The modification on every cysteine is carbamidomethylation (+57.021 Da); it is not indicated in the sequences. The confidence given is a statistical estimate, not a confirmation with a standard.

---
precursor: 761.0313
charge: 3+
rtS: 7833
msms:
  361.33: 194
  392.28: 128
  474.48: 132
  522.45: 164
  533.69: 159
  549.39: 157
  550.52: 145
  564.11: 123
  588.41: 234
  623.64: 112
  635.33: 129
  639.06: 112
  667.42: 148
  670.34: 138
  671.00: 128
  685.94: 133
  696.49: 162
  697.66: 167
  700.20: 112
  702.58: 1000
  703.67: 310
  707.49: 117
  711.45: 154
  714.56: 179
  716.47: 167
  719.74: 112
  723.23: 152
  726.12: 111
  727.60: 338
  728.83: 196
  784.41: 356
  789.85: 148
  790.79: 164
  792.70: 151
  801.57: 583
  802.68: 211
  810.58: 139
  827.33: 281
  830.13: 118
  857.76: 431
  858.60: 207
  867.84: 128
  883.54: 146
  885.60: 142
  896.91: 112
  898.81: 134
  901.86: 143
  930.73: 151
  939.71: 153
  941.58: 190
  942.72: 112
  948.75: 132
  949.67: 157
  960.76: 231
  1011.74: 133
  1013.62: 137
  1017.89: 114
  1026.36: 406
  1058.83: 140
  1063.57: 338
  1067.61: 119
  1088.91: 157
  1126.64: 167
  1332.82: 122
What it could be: {"DNSSYFLN(deam)FEDFVNNLTLK": "tentative", "DNSSYFLNFEDFVNNLTLK picked at isotope +1": "doubtful"}
The 1 Da shift has two readings: isotope or deamidation.
Protein match: Protein p97 cilium adhesin (P97, Q601L9); Precursor neutral mass: 2280.072 Da
Peak assignments for the leading candidate:
361.33	y3
474.48	y4
588.41	y5
667.42	b11^2
670.34	y11^2
702.58	y6
703.67	y6 M+1
727.60	y12^2
784.41	y13^2
790.79	b13^2
801.57	y7
802.68	y7 M+1
827.33	b7
857.76	y14^2
939.71	y15^2
948.75	y8
1011.74	b17^2
1026.36	y17^2
1063.57	y9

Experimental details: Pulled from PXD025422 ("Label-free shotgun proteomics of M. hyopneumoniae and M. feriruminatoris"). Species listed for the study: Mesomycoplasma hyopneumoniae 232 and Mycoplasma feriruminatoris. The protein sample was treated with trypsin for digestion. Recorded with CID fragmentation (instrument: LTQ Orbitrap Velos). The fragment scans are low resolution (about ±0.5 m/z).